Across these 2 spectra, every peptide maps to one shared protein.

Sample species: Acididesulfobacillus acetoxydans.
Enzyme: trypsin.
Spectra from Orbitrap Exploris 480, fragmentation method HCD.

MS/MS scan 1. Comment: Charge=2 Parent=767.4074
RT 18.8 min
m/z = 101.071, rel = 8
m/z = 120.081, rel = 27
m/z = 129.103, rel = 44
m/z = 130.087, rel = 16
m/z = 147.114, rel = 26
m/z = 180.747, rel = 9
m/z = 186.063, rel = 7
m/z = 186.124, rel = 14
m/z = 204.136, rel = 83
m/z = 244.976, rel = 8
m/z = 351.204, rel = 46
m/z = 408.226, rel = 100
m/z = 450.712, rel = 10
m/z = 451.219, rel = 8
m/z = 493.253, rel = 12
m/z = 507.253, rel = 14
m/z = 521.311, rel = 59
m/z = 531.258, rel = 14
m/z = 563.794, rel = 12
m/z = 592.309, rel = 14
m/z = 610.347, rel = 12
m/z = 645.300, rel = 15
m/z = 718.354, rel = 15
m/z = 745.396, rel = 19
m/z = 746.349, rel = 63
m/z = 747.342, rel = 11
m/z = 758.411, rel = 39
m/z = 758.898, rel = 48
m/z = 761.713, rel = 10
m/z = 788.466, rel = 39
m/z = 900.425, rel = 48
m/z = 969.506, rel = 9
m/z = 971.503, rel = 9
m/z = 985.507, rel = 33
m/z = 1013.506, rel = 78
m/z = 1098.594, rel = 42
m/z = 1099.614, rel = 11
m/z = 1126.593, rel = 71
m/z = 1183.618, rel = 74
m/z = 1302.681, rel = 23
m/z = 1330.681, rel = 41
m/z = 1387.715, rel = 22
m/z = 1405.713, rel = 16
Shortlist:
1. RSGTENTPGIIGFGK, 99%
Ions assigned: 120.081 [imm(F)], 129.103 [y1-18], 130.087 [y1-17], 147.114 [y1], 186.124 [y2-18], 204.136 [y2], 351.204 [y3], 408.226 [y4], 450.712 [b9(2+)], 507.253 [b10(2+)], 521.311 [y5], 531.258 [b5], 563.794 [b11(2+)], 592.309 [b12(2+)], 645.300 [b6], 718.354 [a7], 746.349 [b7], 758.411 [p-18(2+)], 758.898 [p-17(2+)], 788.466 [y8], 900.425 [b9], 985.507 [a10], 1013.506 [b10], 1098.594 [a11], 1126.593 [b11], 1183.618 [b12], 1302.681 [a13], 1330.681 [b13], 1387.715 [b14]

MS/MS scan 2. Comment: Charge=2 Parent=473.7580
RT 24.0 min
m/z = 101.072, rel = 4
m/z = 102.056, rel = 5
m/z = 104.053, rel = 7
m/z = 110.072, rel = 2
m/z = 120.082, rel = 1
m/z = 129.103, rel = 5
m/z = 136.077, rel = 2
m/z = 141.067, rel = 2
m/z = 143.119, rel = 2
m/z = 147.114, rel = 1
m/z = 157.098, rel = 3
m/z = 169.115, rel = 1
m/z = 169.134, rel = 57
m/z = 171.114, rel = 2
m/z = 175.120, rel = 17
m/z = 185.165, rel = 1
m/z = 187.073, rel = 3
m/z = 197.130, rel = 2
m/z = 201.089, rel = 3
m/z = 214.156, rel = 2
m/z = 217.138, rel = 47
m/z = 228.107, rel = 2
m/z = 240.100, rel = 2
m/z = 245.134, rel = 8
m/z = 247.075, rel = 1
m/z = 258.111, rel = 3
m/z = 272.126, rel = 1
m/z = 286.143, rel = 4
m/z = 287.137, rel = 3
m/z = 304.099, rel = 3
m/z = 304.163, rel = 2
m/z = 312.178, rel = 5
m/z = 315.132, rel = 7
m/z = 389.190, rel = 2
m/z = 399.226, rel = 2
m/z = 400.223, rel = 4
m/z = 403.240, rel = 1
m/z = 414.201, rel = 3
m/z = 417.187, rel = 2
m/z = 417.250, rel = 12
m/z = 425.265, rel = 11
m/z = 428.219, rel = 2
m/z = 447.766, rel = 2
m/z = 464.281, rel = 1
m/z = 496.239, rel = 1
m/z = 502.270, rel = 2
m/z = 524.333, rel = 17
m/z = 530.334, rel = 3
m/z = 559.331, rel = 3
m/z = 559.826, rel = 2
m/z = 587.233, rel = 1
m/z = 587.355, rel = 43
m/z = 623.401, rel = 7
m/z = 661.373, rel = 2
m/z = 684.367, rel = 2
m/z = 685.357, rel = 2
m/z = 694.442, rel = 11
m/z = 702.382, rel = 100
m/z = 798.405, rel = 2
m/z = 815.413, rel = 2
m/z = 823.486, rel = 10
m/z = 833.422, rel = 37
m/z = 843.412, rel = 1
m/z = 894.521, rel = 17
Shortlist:
1. LMDGILER, 99%
Ions assigned: 102.056 [imm(E)], 104.053 [imm(M)], 143.119 [internal GI-28], 171.114 [internal GI], 175.120 [y1], 217.138 [a2], 245.134 [b2], 247.075 [internal MD], 287.137 [y2-17], 304.099 [internal MDG], 304.163 [y2], 389.190 [a4], 399.226 [internal DGIL], 400.223 [y3-17], 417.187 [b4], 417.250 [y3], 530.334 [y4], 587.355 [y5], 684.367 [y6-18], 685.357 [y6-17], 702.382 [y6], 815.413 [y7-18], 833.422 [y7]
Apparently also in the isolation window: VGEQIAEAVVLHR [z=3] - 157.098 [b2], 286.143 [b3], 312.178 [y2], 414.201 [b4], 425.265 [y3], 524.333 [y4], 623.401 [y5], 694.442 [y6], 798.405 [b8], 823.486 [y7], 894.521 [y8]

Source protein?
Cysteine desulfurase IscS (iscS, A0A8S0WNZ6).

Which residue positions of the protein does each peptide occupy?
RSGTENTPGIIGFGK (234-248), LMDGILER (271-278).

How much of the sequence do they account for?
23 of the 395 residues, or 6%.